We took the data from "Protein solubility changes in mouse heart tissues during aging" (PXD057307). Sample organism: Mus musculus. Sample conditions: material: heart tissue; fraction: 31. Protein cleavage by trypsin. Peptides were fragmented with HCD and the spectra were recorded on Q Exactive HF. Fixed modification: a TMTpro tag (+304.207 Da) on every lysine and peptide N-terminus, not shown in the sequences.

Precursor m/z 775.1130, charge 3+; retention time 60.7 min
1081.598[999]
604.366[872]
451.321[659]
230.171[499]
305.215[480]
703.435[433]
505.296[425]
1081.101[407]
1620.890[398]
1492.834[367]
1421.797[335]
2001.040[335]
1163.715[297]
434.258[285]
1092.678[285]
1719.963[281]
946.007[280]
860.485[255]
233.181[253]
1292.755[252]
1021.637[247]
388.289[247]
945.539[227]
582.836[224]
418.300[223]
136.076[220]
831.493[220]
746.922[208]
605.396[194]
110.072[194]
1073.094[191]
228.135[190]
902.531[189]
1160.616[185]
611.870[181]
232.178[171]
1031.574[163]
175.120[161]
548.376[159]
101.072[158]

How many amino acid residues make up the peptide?
Number of residues: 16.

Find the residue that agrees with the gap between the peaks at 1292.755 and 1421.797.
With a residue mass of 129.043, glutamate (E) matches the gap of 129.042.

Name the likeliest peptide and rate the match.
- EAVVQAEEAAAEITRK [99%]

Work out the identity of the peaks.
451.321 [y1 +K], 1021.637 [y6], 1092.678 [y7 +A], 1163.715 [y8 +A], 1292.755 [y9 +E], 1421.797 [y10 +E], 1492.834 [y11 +A], 746.922 [y11++], 1620.890 [y12 +Q], 1719.963 [y13 +V], 860.485 [y13++], 945.539 [y15++ +AV], 434.258 [b1 +E], 505.296 [b2 +A], 604.366 [b3 +V], 703.435 [b4 +V], 831.493 [b5 +Q], 902.531 [b6 +A], 1031.574 [b7 +E], 1160.616 [b8 +E], 228.135 [VQ internal], 101.072 [Q immonium], 305.215 [tag ion]

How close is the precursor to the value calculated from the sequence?
Calculated m/z: 775.1086; error: +5.7 ppm.